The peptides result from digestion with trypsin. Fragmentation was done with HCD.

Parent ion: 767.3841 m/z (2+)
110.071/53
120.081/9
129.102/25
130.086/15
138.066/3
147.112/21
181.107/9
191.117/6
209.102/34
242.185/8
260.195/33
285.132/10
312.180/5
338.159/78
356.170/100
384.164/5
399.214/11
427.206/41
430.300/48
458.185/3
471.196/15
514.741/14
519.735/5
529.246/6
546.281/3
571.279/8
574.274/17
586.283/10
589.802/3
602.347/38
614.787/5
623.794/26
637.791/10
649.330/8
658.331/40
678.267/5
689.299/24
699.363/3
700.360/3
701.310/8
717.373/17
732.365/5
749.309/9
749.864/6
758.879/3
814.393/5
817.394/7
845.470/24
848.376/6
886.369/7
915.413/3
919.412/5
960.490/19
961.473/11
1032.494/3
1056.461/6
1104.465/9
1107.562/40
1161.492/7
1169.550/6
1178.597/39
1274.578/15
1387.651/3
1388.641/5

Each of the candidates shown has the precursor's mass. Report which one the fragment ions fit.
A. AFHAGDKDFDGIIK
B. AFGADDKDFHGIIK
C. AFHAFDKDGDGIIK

Choice C (AFHAFDKDGDGIIK). Matched b and y fragment ions: 14 for A, 9 for B and 21 for C.

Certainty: confident, 99%
Peak annotations: 110.071 is imm. H, 120.081 is imm. F, 129.102 is y1-H2O, 130.086 is y1-NH3, 147.112 is y1, 181.107 is int HA-CO, 191.117 is a2, 209.102 is int HA, 242.185 is y2-H2O, 260.195 is y2, 285.132 is int FH, 338.159 is b3-H2O, 356.170 is b3, 399.214 is a4, 427.206 is b4, 430.300 is y4, 471.196 is int HAFD, 546.281 is a5, 574.274 is b5, 589.802 is y11 2+, 602.347 is y6, 637.791 is b12 2+, 649.330 is y12-H2O 2+, 658.331 is y12 2+, 689.299 is b6, 699.363 is y7-H2O, 717.373 is y7, 817.394 is b7, 845.470 is y8, 960.490 is y9, 1104.465 is b10, 1107.562 is y10, 1161.492 is b11, 1178.597 is y11, 1274.578 is b12, 1387.651 is b13